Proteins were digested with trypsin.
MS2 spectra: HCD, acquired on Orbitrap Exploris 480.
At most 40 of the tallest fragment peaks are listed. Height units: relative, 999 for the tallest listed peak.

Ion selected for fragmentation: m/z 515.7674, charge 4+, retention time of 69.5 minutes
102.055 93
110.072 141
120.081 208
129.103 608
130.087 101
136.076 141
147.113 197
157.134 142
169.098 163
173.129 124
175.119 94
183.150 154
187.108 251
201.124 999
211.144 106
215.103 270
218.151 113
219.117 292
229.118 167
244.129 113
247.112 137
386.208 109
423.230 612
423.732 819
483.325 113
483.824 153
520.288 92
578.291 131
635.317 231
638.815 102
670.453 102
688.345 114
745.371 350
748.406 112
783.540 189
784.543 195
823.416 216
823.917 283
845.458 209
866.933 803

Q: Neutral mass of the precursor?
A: Mass (neutral) 2059.040 Da, computed as (m/z − 1.00728) × 4.

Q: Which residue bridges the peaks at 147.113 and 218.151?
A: Gap: 71.038 | Match: alanine (A) | Residue mass: 71.037

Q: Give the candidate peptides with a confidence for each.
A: VDISGVNVDKFDDKYFAK [99%]

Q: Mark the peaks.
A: 147.113: y1 +K | 218.151: y2 +A | 386.208: y6++ | 638.815: y10++ | 688.345: y11++ +V | 745.371: y12++ +N | 823.416: y14++ +GV | 866.933: y15++ +S | 578.291: y15+++ | 215.103: b2 +VD | 129.103: y1-H2O | 130.087: y1-NH3 | 201.124: y2-NH3 | 187.108: a2 | 229.118: int. DI | 244.129: int. DK | 120.081: imm F | 136.076: imm Y | 823.917: y14++ 13C